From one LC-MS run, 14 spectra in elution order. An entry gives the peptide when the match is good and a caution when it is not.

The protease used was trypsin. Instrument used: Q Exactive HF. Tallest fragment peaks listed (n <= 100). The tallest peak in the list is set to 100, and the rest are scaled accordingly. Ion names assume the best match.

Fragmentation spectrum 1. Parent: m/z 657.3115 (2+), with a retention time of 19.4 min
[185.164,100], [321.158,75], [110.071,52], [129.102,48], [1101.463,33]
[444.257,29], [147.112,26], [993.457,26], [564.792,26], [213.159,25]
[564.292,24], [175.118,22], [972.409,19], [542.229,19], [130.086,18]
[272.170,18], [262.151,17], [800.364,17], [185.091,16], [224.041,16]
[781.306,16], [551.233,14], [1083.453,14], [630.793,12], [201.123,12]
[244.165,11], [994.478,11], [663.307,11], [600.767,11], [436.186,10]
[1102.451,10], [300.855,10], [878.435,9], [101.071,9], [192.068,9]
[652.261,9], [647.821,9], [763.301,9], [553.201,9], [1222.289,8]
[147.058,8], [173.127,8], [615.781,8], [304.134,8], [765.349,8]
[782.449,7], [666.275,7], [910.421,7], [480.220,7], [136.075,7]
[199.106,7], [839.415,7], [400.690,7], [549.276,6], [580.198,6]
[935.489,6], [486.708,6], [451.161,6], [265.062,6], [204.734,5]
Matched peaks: 147.112 y1, 321.158 y2, 436.186 y3, 549.276 y4, 663.307 y5, 800.364 y6, 400.690 y6 2+, 972.409 y8, 486.708 y8 2+, 1101.463 y9, 551.233 y9 2+, 600.767 y10 2+, 213.159 b2, 765.349 b7, 878.435 b8, 993.457 b9, 129.102 y1-H2O, 130.086 y1-NH3, 304.134 y2-NH3, 1083.453 y9-H2O, 542.229 y9-H2O 2+, 185.164 a2, 480.220 int. DHNI, 110.071 Imm-H
Possible sequences:
#1 LVEGDHNIDC[+71.0371]K (fairly confident, 90%)
Neutral mass: 1312.608 Da

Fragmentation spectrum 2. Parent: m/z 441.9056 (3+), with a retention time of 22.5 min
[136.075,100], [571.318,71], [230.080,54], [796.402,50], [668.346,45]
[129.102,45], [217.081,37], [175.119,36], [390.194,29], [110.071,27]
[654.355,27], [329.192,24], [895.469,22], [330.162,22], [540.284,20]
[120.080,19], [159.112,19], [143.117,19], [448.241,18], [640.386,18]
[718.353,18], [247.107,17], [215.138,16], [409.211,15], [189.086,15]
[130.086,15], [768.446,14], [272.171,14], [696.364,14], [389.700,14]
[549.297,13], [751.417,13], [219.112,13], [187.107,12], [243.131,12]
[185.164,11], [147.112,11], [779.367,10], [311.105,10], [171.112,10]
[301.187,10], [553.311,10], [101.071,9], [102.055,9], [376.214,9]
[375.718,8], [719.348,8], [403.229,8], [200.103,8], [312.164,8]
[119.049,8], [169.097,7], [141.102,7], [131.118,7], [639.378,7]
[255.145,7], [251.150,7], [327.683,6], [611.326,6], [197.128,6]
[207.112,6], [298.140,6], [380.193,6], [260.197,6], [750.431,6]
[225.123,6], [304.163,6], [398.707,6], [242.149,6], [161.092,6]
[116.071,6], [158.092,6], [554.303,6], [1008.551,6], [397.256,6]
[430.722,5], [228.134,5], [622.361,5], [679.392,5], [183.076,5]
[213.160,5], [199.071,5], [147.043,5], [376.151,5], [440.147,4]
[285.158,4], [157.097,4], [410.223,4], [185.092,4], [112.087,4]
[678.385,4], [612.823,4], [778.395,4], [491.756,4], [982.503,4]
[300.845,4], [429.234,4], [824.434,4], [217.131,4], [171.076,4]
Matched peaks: 175.119 y1, 304.163 y2, 403.229 y3, 540.284 y4, 611.326 y5, 668.346 y6, 796.402 y7, 398.707 y7 2+, 895.469 y8, 448.241 y8 2+, 1008.551 y9, 612.823 y11 2+, 187.107 b2, 429.234 b4, 158.092 y1-NH3, 778.395 y7-H2O, 779.367 y7-NH3, 389.700 y7-H2O 2+, 390.194 y7-NH3 2+, 169.097 b2-H2O, 298.140 b3-H2O, 696.364 b7-NH3, 159.112 a2, 285.158 int. VQG, 101.071 Imm-Q, 102.055 Imm-E, 110.071 Imm-H, 112.087 Imm-R-NH3
Possible sequences:
#1 VSELVQGAHVER (confident, 99%)
Intensity explained: 31%
Neutral mass: 1322.695 Da

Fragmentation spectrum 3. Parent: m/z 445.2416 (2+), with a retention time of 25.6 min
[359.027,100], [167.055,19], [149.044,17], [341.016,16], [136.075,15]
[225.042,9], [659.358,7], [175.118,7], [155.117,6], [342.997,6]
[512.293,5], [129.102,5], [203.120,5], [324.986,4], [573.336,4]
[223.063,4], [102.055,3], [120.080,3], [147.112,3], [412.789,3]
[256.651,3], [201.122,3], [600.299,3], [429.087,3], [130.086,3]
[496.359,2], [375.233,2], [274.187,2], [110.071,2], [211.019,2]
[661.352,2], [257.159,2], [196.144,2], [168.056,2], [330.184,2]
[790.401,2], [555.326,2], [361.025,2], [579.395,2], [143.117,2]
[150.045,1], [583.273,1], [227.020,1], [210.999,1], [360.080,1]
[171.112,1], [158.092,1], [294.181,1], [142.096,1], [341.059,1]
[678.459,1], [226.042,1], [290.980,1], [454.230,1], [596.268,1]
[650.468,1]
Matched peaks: 175.118 y1, 375.233 y3, 512.293 y4, 256.651 y4 2+, 659.358 y5, 330.184 y5 2+, 790.401 y6, 158.092 y1-NH3, 203.120 a2, 110.071 Imm-H, 120.080 Imm-F
Possible sequences:
#1 VMFHSLR (fairly confident, 90%)
Intensity explained: 13%
Neutral mass: 888.469 Da

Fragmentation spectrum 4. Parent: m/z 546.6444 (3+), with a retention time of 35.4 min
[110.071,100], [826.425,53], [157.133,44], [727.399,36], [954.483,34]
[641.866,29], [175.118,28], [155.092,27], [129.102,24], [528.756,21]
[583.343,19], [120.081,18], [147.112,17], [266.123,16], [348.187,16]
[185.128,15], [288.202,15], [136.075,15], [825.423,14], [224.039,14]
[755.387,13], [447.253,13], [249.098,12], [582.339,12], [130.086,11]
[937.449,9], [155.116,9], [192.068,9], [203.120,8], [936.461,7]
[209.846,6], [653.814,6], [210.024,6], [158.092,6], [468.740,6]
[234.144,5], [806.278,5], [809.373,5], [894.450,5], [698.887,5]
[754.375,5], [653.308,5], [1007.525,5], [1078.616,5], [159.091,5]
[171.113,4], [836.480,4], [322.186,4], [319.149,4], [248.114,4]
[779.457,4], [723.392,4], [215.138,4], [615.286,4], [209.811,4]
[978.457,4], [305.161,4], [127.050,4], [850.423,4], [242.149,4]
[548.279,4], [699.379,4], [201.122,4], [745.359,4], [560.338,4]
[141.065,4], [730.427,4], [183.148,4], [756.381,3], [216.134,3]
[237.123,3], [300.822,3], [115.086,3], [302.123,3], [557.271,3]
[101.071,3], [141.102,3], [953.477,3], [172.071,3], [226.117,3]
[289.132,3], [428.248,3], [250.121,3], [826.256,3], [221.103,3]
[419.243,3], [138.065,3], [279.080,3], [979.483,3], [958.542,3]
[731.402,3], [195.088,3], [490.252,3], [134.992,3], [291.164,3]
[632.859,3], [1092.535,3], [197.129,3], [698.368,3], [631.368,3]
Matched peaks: 147.112 y1, 234.144 y2, 291.164 y3, 348.187 y4, 447.253 y5, 560.338 y6, 631.368 y7, 958.542 y10, 641.866 y13 2+, 698.887 y14 2+, 727.399 y15 2+, 185.128 b2, 242.149 b3, 129.102 y1-H2O, 130.086 y1-NH3, 216.134 y2-H2O, 632.859 y13-H2O 2+, 157.133 a2
Possible sequences:
#1 ALGNPARPMVAIVGGSK (confident, 99%)
Intensity explained: 25%
Neutral mass: 1636.911 Da

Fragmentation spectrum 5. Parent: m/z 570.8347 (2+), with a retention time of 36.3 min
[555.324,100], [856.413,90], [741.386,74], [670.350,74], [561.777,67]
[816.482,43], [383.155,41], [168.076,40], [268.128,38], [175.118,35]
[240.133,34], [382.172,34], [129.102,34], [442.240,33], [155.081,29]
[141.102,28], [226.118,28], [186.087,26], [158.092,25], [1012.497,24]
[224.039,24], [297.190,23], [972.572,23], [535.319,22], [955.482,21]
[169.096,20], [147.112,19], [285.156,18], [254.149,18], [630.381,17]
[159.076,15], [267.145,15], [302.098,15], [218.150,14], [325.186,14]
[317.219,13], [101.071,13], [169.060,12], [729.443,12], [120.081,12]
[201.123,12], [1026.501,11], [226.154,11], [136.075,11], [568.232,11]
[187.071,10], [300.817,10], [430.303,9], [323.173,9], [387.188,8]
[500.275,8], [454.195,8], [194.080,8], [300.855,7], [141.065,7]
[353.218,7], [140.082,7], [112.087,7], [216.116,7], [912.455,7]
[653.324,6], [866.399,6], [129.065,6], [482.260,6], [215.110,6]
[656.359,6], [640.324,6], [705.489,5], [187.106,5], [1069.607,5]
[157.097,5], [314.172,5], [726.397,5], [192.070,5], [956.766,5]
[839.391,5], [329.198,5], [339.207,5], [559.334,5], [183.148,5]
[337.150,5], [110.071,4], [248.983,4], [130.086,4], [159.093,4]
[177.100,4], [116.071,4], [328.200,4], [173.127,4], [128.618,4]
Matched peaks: 147.112 y1, 218.150 y2, 317.219 y3, 430.303 y4, 630.381 y6, 729.443 y7, 816.482 y8, 972.572 y10, 535.319 y11 2+, 169.096 b2, 226.118 b3, 325.186 b4, 129.102 y1-H2O, 130.086 y1-NH3, 201.123 y2-NH3, 141.102 a2, 297.190 a4
Possible sequences:
#1 APGVSVAEIVAK (confident, 99%)
Intensity explained: 21%
Neutral mass: 1139.655 Da

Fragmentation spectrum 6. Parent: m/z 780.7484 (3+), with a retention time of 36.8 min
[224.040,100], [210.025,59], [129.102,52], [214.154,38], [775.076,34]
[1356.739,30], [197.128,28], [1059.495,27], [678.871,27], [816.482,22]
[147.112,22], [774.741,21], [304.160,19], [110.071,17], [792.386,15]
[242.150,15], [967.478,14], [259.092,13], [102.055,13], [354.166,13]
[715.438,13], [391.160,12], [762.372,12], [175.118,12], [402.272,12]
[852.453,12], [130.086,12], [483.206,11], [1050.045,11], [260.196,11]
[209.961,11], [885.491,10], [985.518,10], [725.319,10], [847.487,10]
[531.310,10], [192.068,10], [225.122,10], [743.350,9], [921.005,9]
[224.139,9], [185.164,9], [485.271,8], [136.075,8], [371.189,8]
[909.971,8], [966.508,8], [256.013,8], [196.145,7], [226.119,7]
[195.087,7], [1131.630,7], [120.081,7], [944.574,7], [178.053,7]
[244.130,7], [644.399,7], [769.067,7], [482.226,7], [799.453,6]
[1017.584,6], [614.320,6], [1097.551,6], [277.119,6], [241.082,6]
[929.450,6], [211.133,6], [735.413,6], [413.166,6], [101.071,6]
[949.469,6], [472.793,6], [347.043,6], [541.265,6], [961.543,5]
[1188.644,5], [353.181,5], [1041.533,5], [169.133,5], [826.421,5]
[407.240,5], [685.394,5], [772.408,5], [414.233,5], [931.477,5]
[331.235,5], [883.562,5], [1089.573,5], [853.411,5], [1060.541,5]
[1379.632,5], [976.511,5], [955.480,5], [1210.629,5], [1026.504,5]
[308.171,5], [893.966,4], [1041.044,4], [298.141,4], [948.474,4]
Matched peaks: 147.112 y1, 260.196 y2, 331.235 y3, 402.272 y4, 531.310 y5, 644.399 y6, 715.438 y7, 816.482 y8, 944.574 y9, 472.793 y9 2+, 1188.644 y11, 1356.739 y13, 678.871 y13 2+, 735.413 y14 2+, 799.453 y15 2+, 885.491 y17 2+, 921.005 y18 2+, 985.518 y19 2+, 1050.045 y20 2+, 242.150 b2, 371.189 b3, 1097.551 b21 2+, 129.102 y1-H2O, 130.086 y1-NH3, 976.511 y19-H2O 2+, 1041.533 y20-NH3 2+, 224.139 b2-H2O, 225.122 b2-NH3, 353.181 b3-H2O, 354.166 b3-NH3, 482.226 b4-H2O, 483.206 b4-NH3, 725.319 b7-H2O, 853.411 b8-H2O, 967.478 b9-NH3, 1379.632 b13-NH3, 101.071 a1, 214.154 a2, 774.741 parent-H2O 3+, 775.076 parent-NH3 3+, 241.082 int. EE-H2O, 244.130 int. DK, 259.092 int. EE, 298.141 int. PAE, 413.166 int. PAED, 414.233 int. GDKL, 541.265 int. PAEDK, 102.055 Imm-E
Possible sequences:
#1 QLEEAGDKLPAEDKTAIEAALK (confident, 99%)
Intensity explained: 50%
Neutral mass: 2339.223 Da

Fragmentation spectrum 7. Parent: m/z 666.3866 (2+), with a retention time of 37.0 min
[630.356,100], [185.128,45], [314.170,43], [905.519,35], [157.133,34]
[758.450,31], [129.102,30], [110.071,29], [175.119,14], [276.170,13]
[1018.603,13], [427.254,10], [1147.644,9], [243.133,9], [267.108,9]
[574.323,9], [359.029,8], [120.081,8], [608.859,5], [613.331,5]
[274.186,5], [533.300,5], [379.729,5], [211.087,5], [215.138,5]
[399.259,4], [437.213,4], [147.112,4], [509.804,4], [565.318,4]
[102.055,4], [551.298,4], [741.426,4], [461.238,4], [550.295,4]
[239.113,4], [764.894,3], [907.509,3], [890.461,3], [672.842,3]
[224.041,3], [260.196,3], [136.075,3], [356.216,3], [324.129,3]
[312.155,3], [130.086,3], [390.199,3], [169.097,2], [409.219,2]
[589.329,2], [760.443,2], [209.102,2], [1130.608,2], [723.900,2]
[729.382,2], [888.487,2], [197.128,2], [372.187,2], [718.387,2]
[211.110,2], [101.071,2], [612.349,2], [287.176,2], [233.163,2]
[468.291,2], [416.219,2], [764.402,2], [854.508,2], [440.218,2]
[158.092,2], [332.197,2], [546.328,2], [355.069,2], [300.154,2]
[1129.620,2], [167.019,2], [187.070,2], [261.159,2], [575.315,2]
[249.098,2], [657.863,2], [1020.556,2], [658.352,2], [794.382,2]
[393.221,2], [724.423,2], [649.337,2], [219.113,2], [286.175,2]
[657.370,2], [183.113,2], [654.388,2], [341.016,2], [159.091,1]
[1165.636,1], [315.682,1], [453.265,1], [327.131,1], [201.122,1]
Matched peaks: 175.119 y1, 533.300 y5, 630.356 y6, 315.682 y6 2+, 758.450 y7, 379.729 y7 2+, 905.519 y8, 453.265 y8 2+, 1018.603 y9, 509.804 y9 2+, 1147.644 y10, 185.128 b2, 314.170 b3, 427.254 b4, 574.323 b5, 158.092 y1-NH3, 612.349 y6-H2O, 613.331 y6-NH3, 741.426 y7-NH3, 888.487 y8-NH3, 565.318 y10-H2O 2+, 157.133 a2, 286.175 a3, 399.259 a4, 546.328 a5, 183.113 int. SI-H2O, 201.122 int. SI, 215.138 int. LE-CO, 233.163 int. LF-CO, 243.133 int. LE, 261.159 int. LF, 276.170 int. FK, 356.216 int. LEL, 390.199 int. ELF, 102.055 Imm-E, 120.081 Imm-F
Possible sequences:
#1 ALELFKPGTSIR (confident, 99%)
Intensity explained: 66%
Neutral mass: 1330.759 Da
Probably mixed in: HEGIIPALESSHALAHALK/3 at m/z 665.37, with 147.112 y1, 260.196 y2, 267.108 b2, 324.129 b3, 437.213 b4, 468.291 y4, 550.295 b5, 718.387 b7

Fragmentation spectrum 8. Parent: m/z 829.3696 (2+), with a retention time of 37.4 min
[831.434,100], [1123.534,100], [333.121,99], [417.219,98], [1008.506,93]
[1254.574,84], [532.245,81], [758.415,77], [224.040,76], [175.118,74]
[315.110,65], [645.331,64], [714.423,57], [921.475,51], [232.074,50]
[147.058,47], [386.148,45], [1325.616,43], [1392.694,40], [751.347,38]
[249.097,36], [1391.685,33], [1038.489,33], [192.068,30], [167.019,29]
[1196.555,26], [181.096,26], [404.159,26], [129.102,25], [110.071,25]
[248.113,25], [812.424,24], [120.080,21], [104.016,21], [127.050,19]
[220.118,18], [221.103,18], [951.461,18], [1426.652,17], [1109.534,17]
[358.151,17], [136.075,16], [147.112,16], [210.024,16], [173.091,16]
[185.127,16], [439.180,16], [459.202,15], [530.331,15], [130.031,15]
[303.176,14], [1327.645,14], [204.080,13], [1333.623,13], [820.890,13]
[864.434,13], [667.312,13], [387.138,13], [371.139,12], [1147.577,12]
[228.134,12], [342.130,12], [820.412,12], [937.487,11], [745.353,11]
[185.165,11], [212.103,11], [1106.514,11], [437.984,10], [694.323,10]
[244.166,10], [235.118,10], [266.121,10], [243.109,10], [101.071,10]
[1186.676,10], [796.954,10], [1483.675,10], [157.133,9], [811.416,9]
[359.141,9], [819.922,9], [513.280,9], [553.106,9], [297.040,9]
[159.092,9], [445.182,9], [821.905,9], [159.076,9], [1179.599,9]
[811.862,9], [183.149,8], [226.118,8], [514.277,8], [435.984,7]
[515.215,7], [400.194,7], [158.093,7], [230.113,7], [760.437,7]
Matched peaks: 175.118 y1, 303.176 y2, 417.219 y3, 532.245 y4, 645.331 y5, 758.415 y6, 921.475 y7, 1008.506 y8, 1123.534 y9, 1254.574 y10, 1325.616 y11, 1426.652 y12, 1483.675 y13, 232.074 b2, 333.121 b3, 404.159 b4, 158.093 y1-NH3, 400.194 y3-NH3, 515.215 y4-NH3, 1106.514 y9-NH3, 315.110 b3-H2O, 386.148 b4-H2O, 147.058 a1, 204.080 a2, 159.076 int. GT, 173.091 int. TA, 212.103 int. GTA-H2O, 230.113 int. GTA, 243.109 int. NQ, 101.071 Imm-Q, 136.075 Imm-Y
Possible sequences:
#1 C[+71.0371]GTAMDSYLIDNQR (fairly confident, 90%)
Neutral mass: 1656.725 Da

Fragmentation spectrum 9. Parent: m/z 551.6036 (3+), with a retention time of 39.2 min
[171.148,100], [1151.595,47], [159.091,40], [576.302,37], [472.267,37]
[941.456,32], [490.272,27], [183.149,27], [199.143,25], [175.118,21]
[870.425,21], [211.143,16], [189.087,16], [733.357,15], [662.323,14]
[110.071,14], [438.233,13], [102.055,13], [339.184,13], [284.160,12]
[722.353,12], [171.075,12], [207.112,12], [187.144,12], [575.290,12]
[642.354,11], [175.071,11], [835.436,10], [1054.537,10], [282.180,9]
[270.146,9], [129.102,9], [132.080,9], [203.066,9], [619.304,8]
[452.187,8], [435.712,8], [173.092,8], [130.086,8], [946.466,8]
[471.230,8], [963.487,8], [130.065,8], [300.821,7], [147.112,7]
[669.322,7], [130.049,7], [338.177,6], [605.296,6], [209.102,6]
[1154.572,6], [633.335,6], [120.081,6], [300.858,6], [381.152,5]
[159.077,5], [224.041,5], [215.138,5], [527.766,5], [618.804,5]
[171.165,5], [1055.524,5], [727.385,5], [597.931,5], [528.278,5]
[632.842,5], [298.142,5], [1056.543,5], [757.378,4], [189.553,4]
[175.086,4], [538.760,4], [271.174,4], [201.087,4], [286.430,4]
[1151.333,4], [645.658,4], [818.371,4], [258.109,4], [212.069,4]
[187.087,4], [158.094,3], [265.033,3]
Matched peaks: 147.112 y1, 438.233 y4, 575.290 y5, 722.353 y6, 835.436 y7, 963.487 y8, 618.804 y11 2+, 669.322 y12 2+, 203.066 b2, 129.102 y1-H2O, 130.086 y1-NH3, 946.466 y8-NH3, 298.142 b3-H2O, 175.071 a2, 102.055 Imm-E, 110.071 Imm-H, 120.081 Imm-F
Possible sequences:
#1 DSLTGSEQIFHSGFK (fairly confident, 90%)
Intensity explained: 16%
Neutral mass: 1651.789 Da

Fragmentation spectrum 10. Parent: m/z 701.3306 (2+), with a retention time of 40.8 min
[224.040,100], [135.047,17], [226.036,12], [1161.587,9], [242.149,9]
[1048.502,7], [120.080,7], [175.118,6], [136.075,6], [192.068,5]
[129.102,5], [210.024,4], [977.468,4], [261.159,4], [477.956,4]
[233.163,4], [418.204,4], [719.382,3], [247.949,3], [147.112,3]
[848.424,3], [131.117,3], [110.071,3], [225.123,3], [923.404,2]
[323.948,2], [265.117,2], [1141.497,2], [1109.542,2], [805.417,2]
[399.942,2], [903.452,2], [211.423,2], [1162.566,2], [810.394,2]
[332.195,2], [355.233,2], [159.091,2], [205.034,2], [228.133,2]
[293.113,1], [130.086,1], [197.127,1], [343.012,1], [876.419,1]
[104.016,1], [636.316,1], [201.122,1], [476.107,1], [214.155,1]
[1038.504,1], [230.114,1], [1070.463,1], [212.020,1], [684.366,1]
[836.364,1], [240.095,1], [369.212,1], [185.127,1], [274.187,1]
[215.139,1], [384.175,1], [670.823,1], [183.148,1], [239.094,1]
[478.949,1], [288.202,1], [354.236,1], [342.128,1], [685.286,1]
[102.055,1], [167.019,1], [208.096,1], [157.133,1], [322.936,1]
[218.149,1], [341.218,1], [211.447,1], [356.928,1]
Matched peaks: 175.118 y1, 810.394 y6, 1038.504 y8, 1109.542 y9, 293.113 b2, 265.117 a2, 102.055 Imm-E, 136.075 Imm-Y
Possible sequences:
#1 YEADLEELTYR (fairly confident, 90%)
Intensity explained: 7%
Neutral mass: 1400.647 Da
Probably mixed in: LQLAEESATVWR/2 at m/z 701.87, with 242.149 b2, 355.233 b3, 719.382 y6, 848.424 y7, 977.468 y8, 1048.502 y9, 1161.587 y10

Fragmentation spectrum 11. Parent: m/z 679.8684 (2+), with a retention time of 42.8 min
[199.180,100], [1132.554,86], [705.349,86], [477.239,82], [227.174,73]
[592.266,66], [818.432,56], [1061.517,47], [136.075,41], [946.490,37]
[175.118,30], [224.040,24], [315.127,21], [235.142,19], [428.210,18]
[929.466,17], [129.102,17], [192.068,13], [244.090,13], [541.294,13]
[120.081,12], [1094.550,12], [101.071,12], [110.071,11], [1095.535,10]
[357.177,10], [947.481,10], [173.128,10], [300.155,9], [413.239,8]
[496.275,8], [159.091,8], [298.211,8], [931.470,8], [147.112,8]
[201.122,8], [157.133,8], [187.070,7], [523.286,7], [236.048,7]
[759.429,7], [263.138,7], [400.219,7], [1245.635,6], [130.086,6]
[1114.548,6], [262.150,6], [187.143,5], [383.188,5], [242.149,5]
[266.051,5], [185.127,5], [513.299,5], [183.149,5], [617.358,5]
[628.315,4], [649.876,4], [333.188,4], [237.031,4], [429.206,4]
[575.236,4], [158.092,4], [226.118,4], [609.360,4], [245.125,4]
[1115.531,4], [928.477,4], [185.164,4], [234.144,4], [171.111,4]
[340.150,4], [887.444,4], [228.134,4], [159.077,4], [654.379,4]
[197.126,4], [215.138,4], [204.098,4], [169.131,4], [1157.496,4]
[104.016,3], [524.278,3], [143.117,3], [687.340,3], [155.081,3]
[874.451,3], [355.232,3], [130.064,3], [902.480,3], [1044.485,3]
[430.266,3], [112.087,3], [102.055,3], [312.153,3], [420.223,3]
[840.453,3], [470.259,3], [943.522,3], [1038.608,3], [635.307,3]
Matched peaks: 175.118 y1, 262.150 y2, 333.188 y3, 477.239 y5, 592.266 y6, 705.349 y7, 818.432 y8, 946.490 y9, 1061.517 y10, 1132.554 y11, 1245.635 y12, 227.174 b2, 298.211 b3, 413.239 b4, 541.294 b5, 654.379 b6, 158.092 y1-NH3, 245.125 y2-NH3, 575.236 y6-NH3, 687.340 y7-H2O, 928.477 y9-H2O, 929.466 y9-NH3, 1044.485 y10-NH3, 1114.548 y11-H2O, 1115.531 y11-NH3, 523.286 b5-H2O, 199.180 a2, 513.299 a5, 157.133 int. LA-CO, 159.077 int. SA, 185.127 int. LA, 187.070 int. AD, 242.149 int. QL, 244.090 int. DQ, 300.155 int. LAD, 315.127 int. ADQ, 355.232 int. QLL, 357.177 int. DQL, 428.210 int. LADQ, 470.259 int. DQLL, 101.071 Imm-Q, 112.087 Imm-R-NH3
Possible sequences:
#1 LLADQLLDGSASR (confident, 99%)
Intensity explained: 70%
Neutral mass: 1357.722 Da

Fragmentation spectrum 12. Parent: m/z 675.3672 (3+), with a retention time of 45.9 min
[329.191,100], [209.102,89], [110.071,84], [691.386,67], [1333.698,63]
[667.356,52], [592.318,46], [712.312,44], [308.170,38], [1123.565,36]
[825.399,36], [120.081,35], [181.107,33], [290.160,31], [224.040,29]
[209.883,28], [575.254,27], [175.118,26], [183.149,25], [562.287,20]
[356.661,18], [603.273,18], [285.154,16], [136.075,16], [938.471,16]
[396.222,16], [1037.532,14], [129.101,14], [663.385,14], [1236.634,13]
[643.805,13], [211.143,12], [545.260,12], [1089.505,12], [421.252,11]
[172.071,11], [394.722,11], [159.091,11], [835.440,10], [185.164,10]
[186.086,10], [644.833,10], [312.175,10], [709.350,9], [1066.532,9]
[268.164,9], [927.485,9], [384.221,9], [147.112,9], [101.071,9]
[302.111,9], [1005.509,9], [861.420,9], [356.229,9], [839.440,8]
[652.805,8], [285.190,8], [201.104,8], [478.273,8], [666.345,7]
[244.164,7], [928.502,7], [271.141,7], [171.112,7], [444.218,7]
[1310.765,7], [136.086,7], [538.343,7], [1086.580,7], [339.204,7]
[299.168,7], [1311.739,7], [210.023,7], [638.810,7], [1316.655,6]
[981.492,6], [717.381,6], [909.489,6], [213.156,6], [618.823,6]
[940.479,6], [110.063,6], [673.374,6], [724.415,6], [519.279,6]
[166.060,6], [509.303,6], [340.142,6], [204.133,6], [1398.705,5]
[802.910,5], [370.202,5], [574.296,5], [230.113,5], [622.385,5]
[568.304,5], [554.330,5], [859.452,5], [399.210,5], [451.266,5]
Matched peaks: 175.118 y1, 329.191 y3, 444.218 y4, 575.254 y5, 712.312 y6, 356.661 y6 2+, 825.399 y7, 938.471 y8, 1066.532 y9, 1123.565 y10, 562.287 y10 2+, 1236.634 y11, 618.823 y11 2+, 1333.698 y12, 667.356 y12 2+, 209.102 b2, 308.170 b3, 421.252 b4, 478.273 b5, 592.318 b6, 691.386 b7, 394.722 b8 2+, 451.266 b9 2+, 1316.655 y12-NH3, 290.160 b3-H2O, 574.296 b6-H2O, 673.374 b7-H2O, 839.440 b16-H2O 2+, 181.107 a2, 171.112 int. AV, 172.071 int. GN, 183.149 int. PL-CO, 185.164 int. VI-CO, 186.086 int. GQ, 211.143 int. PL, 213.156 int. VI, 268.164 int. PLG, 271.141 int. GNV, 285.154 int. IGN, 299.168 int. LGQ, 384.221 int. VIGN, 396.222 int. PLGQ, 509.303 int. PLGQL, 622.385 int. PLGQLL, 101.071 Imm-Q, 110.071 Imm-H
Possible sequences:
#1 HAVIGNVPLGQLLHMDGPR (confident, 99%)
Intensity explained: 68%
Neutral mass: 2023.080 Da

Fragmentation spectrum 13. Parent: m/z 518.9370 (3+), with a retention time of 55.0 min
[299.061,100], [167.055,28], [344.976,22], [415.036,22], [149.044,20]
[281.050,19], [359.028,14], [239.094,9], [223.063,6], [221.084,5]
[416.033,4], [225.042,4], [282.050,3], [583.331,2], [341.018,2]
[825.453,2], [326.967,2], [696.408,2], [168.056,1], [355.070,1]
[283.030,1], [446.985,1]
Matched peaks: 583.331 y5, 696.408 y6, 825.453 y7
Possible sequences:
#1 GAVEEMLEIATHVR (tentative, 60%)
Neutral mass: 1553.789 Da

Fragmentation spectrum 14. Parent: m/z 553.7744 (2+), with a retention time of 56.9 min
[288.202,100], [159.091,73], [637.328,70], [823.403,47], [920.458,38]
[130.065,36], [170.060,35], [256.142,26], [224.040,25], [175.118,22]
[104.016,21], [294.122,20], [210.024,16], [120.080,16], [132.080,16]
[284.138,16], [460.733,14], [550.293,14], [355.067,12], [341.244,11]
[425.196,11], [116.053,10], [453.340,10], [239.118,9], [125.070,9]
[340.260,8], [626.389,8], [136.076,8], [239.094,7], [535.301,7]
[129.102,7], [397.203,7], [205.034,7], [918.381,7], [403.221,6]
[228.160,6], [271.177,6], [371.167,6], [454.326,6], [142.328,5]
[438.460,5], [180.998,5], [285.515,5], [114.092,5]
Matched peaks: 175.118 y1, 288.202 y2, 550.293 y4, 637.328 y5, 823.403 y6, 920.458 y7, 460.733 y7 2+, 284.138 b2, 271.177 y2-NH3, 256.142 a2, 371.167 int. PWS, 120.080 Imm-F, 159.091 Imm-W
Possible sequences:
#1 WPWSFDLR (confident, 99%)
Intensity explained: 56%
Neutral mass: 1105.534 Da